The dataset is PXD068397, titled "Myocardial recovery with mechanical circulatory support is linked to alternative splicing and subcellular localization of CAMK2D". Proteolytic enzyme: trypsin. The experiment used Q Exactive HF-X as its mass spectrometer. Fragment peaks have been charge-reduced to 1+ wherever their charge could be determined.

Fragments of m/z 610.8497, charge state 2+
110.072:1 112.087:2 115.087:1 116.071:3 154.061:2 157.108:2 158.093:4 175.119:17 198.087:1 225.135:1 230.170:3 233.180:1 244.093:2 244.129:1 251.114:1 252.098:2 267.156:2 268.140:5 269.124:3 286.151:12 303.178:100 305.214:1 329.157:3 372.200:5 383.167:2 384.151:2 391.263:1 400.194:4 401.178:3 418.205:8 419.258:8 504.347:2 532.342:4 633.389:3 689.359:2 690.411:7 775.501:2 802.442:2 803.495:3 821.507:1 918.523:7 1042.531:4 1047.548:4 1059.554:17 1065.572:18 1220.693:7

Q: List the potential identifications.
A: [TMTpro]-NLTGLN[Deamidated]QR, 99%

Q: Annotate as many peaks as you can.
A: 112.087 = R-NH3 immonium | 157.108 = y1-H2O | 158.093 = y1-NH3 | 175.119 = y1 | 244.093 = int. N[Deamidated]Q | 286.151 = y2-NH3 | 303.178 = y2 | 305.214 = whole tag | 391.263 = a1 | 400.194 = y3-H2O | 401.178 = y3-NH3 | 418.205 = y3 | 419.258 = b1 | 504.347 = a2 | 532.342 = b2 | 633.389 = b3 | 689.359 = y6 | 690.411 = b4 | 775.501 = a5 | 802.442 = y7 | 803.495 = b5 | 918.523 = b6 | 1220.693 = p

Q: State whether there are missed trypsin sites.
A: Zero.

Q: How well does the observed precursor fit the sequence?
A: Referenced to the computed m/z of 610.8495, the error is +0.3 ppm.

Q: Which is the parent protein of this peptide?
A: Ubiquinone biosynthesis protein COQ9, mitochondrial (COQ9, O75208), residues 310 to 317.